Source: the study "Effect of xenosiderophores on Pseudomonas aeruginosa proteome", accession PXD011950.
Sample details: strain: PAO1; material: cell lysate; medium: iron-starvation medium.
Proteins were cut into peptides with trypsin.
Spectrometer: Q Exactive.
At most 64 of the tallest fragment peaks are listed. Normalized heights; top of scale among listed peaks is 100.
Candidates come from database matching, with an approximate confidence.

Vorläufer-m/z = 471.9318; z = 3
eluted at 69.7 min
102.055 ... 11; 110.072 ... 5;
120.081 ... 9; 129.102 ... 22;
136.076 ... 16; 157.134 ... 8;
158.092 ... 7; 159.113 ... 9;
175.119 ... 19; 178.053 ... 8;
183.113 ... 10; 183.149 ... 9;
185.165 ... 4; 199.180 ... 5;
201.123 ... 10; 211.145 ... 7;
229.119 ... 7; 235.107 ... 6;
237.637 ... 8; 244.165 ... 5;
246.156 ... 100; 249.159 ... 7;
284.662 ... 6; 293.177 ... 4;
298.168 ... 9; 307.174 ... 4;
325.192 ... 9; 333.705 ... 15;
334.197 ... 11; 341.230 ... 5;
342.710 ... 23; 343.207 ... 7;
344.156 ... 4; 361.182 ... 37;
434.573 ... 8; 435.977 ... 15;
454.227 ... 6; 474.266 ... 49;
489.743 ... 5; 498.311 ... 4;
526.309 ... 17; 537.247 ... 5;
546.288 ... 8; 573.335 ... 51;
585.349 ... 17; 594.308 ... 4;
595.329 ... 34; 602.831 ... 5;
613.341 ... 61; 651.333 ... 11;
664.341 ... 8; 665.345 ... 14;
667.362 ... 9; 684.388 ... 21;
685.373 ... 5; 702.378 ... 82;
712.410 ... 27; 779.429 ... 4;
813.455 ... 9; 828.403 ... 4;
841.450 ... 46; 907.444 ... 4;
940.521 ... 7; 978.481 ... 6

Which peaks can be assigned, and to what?
102.055 imm. E; 157.134 a2; 158.092 y1-NH3; 175.119 y1; 201.123 VE-CO internal; 229.119 VE internal; 237.637 y4++; 246.156 y2; 298.168 b6-H2O++; 307.174 b6++; 341.230 b3; 344.156 y3-NH3; 361.182 y3; 474.266 y4; 498.311 a5; 526.309 b5; 573.335 y5; 585.349 a6; 595.329 b6-H2O; 613.341 b6; 702.378 y6; 712.410 b7; 813.455 a8; 841.450 b8; 940.521 b9

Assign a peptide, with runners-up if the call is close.
ALRGQSVEVLDAR (confidence 0.99)

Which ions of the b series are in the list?
b3, b5, b6, b7, b8 and b9.